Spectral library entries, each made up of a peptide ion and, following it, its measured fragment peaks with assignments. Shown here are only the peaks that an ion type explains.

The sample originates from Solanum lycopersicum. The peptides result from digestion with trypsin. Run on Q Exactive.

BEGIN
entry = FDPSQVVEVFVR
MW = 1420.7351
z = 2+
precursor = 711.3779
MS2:
120.081	71 (imm. F)
157.097	12 (int. PS-CO)
175.119	14 (y1)
185.092	25 (int. PS)
216.099	7 (int. SQ)
229.117	8 (int. VE)
235.108	11 (a2)
263.102	11 (b2)
295.140	28 (int. PSQ-H2O)
313.150	23 (int. PSQ)
328.185	8 (int. VVE)
412.218	28 (int. PSQV)
520.325	14 (y4)
580.331	10 (y10 2+)
649.368	47 (y5)
748.437	100 (y6)
847.501	78 (y7)
958.538	8 (y8-NH3)
975.563	33 (y8)
1062.599	50 (y9)
1159.651	44 (y10)
END
Reliability: 0.99

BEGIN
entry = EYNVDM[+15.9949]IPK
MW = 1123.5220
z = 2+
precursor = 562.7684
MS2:
129.102	28 (y1-H2O)
136.076	96 (imm. Y)
147.112	34 (y1)
186.124	9 (int. NV-CO)
214.119	6 (int. NV)
226.154	7 (y2-H2O)
244.166	100 (y2)
263.070	20 (int. DM[+15.9949])
265.118	66 (a2)
275.103	9 (b2-H2O)
357.250	8 (y3)
362.139	10 (int. VDM[+15.9949])
389.147	35 (b3-H2O)
476.180	6 (int. NVDM[+15.9949])
504.288	6 (y4)
555.316	9 (y5-CH4SO)
619.311	28 (y5)
718.383	18 (y6)
768.425	20 (y7-CH4SO)
832.423	9 (y7)
END
Reliability: 0.99

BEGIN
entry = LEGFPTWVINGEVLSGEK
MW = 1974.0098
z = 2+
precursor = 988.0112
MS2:
120.081	75 (imm. F)
129.102	23 (y1-H2O)
215.139	33 (a2)
243.134	77 (b2)
300.158	100 (b3)
385.186	18 (int. PTW)
420.211	21 (y4)
484.260	23 (int. PTWV)
533.293	33 (y5)
818.429	24 (y8)
932.469	68 (y9)
1045.552	91 (y10)
1144.628	88 (y11)
1330.706	24 (y12)
1528.807	90 (y14)
1529.800	100 (y14 iso1)
END
Reliability: 0.99

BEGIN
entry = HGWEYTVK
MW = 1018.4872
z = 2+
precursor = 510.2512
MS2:
110.072	100 (imm. H)
129.103	43 (y1-H2O)
130.086	42 (y1-NH3)
136.076	23 (imm. Y)
147.113	55 (y1)
159.092	6 (imm. W)
167.093	8 (a2)
173.129	5 (int. TV-CO)
195.088	33 (b2)
201.123	2 (int. TV)
244.108	13 (int. GW)
246.181	16 (y2)
247.108	5 (int. YT-H2O)
265.119	2 (int. YT)
316.127	8 (int. WE)
347.231	8 (y3)
363.158	7 (b3-H2O)
373.149	8 (int. GWE)
381.169	14 (b3)
639.339	4 (y5)
645.280	10 (a5)
673.274	20 (b5)
746.327	4 (a6)
756.309	24 (b6-H2O)
774.323	16 (b6)
825.419	5 (y6)
855.375	5 (b7-H2O)
882.436	19 (y7)
END
Reliability: 0.99